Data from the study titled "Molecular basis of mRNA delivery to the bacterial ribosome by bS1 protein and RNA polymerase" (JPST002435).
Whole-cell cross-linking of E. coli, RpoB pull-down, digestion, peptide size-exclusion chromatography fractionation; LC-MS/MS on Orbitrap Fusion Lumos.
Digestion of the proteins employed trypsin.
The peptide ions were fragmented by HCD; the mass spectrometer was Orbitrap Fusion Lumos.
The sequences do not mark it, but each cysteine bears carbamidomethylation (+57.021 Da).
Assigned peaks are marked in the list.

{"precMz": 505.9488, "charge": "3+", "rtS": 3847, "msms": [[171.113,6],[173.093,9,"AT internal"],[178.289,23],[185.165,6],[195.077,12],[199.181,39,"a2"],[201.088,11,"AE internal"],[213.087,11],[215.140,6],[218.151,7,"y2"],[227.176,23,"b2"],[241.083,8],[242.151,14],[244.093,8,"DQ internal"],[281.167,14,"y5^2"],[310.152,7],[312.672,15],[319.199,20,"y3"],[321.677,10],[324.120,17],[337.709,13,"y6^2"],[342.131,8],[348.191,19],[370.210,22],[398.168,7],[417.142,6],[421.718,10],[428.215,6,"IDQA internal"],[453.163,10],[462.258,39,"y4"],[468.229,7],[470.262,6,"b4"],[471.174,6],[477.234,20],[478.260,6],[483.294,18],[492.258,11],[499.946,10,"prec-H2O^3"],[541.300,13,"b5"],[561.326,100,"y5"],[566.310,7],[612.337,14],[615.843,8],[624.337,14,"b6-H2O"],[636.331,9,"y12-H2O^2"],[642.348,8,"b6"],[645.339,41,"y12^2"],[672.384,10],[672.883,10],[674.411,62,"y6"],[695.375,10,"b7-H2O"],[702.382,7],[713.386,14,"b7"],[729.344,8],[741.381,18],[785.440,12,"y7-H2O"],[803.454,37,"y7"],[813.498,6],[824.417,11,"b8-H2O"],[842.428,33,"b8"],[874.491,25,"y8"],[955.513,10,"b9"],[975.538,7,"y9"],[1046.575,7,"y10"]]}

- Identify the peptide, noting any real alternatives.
  LIDQATAEIVE(me)TAK
Posterior probability: 90%

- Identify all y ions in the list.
  y2, y3, y4, y5, y6, y7, y8, y9, y10 and y12.